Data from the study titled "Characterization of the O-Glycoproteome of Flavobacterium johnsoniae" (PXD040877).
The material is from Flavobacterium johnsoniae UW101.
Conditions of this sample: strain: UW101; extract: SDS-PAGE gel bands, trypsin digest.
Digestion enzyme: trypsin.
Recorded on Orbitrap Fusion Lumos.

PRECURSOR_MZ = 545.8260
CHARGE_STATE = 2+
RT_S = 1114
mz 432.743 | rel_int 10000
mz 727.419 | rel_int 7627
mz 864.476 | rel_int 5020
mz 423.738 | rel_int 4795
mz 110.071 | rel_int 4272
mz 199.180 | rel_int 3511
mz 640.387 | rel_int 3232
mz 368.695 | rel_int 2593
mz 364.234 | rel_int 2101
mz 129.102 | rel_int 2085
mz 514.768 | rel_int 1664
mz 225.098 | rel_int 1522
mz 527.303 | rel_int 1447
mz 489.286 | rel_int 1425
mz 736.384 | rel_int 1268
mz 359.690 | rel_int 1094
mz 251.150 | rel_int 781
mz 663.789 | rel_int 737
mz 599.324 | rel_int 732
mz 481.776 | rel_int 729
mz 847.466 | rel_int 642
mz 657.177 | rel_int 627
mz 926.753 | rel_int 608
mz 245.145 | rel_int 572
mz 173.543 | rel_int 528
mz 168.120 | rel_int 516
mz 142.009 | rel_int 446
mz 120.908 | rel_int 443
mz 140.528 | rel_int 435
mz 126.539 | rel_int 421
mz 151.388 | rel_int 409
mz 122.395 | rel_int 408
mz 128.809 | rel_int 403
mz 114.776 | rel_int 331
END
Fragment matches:
ion	m/z
y4	527.303
y5	640.387
y6	727.419
y7	864.476
y7++	432.743
y8++	489.286
b3	364.234
y1-H2O	129.102
y7-H2O++	423.738
a2	199.180
int(HS)	225.098
int(IH)	251.150
H immonium	110.071
Proposed peptide: IIHSLSHRK (prob. 0.99)
Elemental formula: C48H83N17O12; Calculated monoisotopic mass: 1089.6407 Da; Precursor mass error: -3.0 ppm; Intensity explained: 75%; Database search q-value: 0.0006; From protein: Transcriptional regulator (Fjoh_1848, A5FIU0); Species: Flavobacterium johnsoniae; Order not shown by the fragments: S6-K9